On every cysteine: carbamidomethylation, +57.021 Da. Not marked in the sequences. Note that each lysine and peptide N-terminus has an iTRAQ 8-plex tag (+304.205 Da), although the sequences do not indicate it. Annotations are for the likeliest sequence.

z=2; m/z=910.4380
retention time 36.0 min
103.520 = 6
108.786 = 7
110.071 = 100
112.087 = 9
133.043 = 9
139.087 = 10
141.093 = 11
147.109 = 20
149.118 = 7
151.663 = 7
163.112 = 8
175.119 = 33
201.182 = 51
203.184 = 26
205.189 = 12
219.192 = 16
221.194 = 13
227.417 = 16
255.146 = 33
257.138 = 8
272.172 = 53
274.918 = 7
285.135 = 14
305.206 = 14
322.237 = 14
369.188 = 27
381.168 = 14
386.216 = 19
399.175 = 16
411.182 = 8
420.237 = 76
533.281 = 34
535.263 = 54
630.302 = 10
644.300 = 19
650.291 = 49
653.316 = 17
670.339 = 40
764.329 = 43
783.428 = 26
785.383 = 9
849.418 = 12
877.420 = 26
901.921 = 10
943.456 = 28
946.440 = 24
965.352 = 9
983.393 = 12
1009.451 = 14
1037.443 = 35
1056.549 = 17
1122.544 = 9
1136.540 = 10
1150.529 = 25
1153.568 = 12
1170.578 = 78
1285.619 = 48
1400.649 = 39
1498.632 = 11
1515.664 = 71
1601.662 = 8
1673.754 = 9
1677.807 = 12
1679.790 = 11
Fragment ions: 110.07 is immonium H, 1170.58 is y9+, 420.24 is b1+, 535.26 is b2+, 272.17 is y2+, 650.29 is b3+, 1285.62 is y10+, 764.33 is b4+, 670.34 is y5+, 1400.65 is y11+, 1037.44 is b6+, 533.28 is y4+, 175.12 is y1+, 255.15 is y2-NH3+, 943.46 is y7+, 369.19 is y3-NH3+, 877.42 is b5+, 783.43 is y6+, 1150.53 is b7+, 644.30 is b8++, 386.22 is y3+, 653.32 is y5-NH3+, 1056.55 is y8+, 399.18 is internal HFN, 285.14 is internal HF, 1009.45 is a6+, 1153.57 is y9-NH3+, 901.92 is precursor-NH3++, 112.09 is immonium R-NH3, 1122.54 is a7+, 133.04 is immonium C(cam), 411.18 is internal CLH, 257.14 is internal HF-CO
Sequence: DDN(deam)NLCLHFNPR
Confidence: 99%
PTMs: deamidation on N3 | Formula: C70[13C]7H118N23[15N]O25S | Calculated monoisotopic mass: 1818.8626 Da | Matched intensity: 69% | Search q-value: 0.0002 | Order not fixed by the main ion series: none

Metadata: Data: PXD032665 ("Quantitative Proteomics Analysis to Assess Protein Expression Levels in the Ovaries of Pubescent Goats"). Sample from Capra hircus. Proteins were subjected to digestion with trypsin. Which instrument? Q Exactive HF.